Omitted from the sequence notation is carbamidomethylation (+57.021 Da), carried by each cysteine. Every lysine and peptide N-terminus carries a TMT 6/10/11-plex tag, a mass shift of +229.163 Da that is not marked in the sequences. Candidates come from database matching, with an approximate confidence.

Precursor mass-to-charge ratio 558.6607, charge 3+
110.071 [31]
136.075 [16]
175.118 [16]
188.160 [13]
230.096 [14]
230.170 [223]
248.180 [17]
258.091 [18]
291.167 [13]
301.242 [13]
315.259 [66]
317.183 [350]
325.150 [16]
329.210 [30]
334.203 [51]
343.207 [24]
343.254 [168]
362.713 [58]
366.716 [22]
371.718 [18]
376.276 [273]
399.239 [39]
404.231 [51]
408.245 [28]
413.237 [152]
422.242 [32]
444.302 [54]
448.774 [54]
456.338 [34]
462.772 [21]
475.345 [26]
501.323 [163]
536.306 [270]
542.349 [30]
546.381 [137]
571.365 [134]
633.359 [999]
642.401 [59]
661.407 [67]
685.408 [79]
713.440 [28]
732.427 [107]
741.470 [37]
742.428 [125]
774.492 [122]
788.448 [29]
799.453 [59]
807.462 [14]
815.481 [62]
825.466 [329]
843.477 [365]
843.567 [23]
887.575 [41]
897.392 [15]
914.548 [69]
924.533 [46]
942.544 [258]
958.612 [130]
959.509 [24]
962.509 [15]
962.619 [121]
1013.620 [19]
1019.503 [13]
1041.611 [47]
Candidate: ITGPSGTVVPCK, 0.99
Mods: only the fixed ones; Molecular formula: C68[13C]8H130N16[15N]2O21S; Monoisotopic mass: 1672.9588 Da; Error: +0.9 ppm; Cleavages seen: 10 of 11; Source protein: Calponin-homology (CH) domain-containing protein (FLNA, A0ABI7VSR4); Position in protein: 1008-1019; Observed mass: 1672.960 Da; Order not fixed by the main ion series: P4-S5
Peak assignments:
633.359: y3
843.477: b7
317.183: y3 2+
825.466: b7-H2O
376.276: y1
536.306: y2
942.544: b8
230.170: whole tag
343.254: b1
501.323: b3
742.428: b6
732.427: y4
685.408: b5
914.548: a8
315.259: a1
815.481: a7
444.302: b2
1041.611: b9
924.533: b8-H2O
366.716: y4 2+
1013.620: a9
258.091: int(PC)
230.096: int(PC-CO)

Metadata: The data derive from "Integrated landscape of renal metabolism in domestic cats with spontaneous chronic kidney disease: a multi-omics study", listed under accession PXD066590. The sample under study is from Felis catus. Experimental condition: material: kidney medulla. The proteins had been digested by trypsin. Mass spectrometer: Orbitrap Fusion Lumos.